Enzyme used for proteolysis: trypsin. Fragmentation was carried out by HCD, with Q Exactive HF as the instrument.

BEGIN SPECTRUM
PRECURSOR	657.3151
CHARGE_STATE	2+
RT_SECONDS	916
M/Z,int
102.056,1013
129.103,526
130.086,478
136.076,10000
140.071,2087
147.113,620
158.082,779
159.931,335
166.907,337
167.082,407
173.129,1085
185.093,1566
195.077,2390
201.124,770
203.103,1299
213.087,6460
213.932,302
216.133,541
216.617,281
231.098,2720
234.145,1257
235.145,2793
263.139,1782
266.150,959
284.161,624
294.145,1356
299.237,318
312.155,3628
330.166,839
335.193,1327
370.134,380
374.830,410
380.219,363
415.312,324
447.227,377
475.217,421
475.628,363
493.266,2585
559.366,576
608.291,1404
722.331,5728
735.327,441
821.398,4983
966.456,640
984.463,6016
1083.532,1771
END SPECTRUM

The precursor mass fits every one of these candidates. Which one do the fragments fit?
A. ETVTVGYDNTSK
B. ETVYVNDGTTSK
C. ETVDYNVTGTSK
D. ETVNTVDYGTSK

B

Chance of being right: 0.99
Assignments: a1 = 102.056, y1-H2O = 129.103, y1-NH3 = 130.086, imm. Y = 136.076, y1 = 147.113, int TV-CO = 173.129, int TV = 201.124, a2 = 203.103, b2-H2O = 213.087, y2-H2O = 216.133, b2 = 231.098, y2 = 234.145, int VY-CO = 235.145, int VY = 263.139, b3-H2O = 312.155, b3 = 330.166, y3 = 335.193, b4-H2O = 475.217, y5 = 493.266, y6 = 608.291, y7 = 722.331, y8 = 821.398, y9-H2O = 966.456, y9 = 984.463, y10 = 1083.532